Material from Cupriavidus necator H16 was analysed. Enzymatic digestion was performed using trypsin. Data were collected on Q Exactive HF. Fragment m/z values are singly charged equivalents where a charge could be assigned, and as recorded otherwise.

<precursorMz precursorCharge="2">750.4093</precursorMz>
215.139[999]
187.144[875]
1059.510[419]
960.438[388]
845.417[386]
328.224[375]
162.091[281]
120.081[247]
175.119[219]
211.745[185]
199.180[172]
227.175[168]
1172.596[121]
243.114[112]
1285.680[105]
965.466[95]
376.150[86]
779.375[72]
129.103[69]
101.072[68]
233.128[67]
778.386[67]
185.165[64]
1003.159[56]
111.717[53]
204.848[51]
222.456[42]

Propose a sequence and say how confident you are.
TLLLVDGSSYLYR
Assignment confidence: 0.99
Other contenders: n/a

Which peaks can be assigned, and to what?
175.119 y1
187.144 a2
199.180 int LL-28
215.139 b2
227.175 int LL
328.224 b3
845.417 y7
960.438 y8
1059.510 y9
1172.596 y10
1285.680 y11

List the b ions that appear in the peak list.
b2 and b3.

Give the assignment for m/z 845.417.
The peak at m/z 845.417 comes from y7, that is, the last 7 residues (GSSYLYR), charge 1+.

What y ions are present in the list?
y1, y7, y8, y9, y10 and y11.